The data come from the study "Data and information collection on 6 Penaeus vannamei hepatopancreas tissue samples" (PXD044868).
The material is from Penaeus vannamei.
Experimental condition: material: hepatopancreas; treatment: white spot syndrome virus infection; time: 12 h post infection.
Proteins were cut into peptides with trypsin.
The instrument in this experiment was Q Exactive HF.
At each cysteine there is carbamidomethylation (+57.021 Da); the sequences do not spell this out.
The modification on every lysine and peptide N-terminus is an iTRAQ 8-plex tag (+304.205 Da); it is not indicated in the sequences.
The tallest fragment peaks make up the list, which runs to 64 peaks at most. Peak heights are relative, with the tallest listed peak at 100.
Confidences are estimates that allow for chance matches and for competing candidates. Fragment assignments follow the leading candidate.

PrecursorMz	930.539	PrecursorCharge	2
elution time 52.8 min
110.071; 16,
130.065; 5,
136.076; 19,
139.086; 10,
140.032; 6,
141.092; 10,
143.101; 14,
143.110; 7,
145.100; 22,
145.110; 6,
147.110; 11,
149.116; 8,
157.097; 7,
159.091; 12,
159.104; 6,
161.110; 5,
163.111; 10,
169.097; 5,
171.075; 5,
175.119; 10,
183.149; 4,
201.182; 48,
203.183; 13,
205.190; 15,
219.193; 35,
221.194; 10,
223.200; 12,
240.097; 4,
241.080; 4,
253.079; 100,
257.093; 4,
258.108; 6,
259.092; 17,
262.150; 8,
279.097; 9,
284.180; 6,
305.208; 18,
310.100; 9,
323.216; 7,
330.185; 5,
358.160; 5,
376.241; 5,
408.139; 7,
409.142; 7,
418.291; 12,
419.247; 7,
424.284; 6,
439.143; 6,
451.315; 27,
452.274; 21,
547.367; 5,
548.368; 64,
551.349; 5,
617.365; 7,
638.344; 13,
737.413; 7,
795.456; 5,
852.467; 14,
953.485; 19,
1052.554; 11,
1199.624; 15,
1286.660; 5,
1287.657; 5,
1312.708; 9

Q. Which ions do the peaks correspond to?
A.
ion	m/z
a(1)	424.28
y(1)	451.32
y(2)	548.37
b(3)	638.34
b(4)	737.41
b(6)	953.49
b(7)	1052.55
b(8)	1199.62
b(9)	1312.71

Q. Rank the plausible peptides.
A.
- FGEVTDVFIPK - 99%

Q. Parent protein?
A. TAR DNA-binding protein 43 (C7M84_000297, A0A423TX11), residues 217 to 227; it is shared, with other genes numbering 1.

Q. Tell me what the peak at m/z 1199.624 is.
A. m/z 1199.624 corresponds to b(8), i.e. the first 8 residues (FGEVTDVF), charge 1+.

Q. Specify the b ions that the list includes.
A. b3, b4, b6, b7, b8 and b9.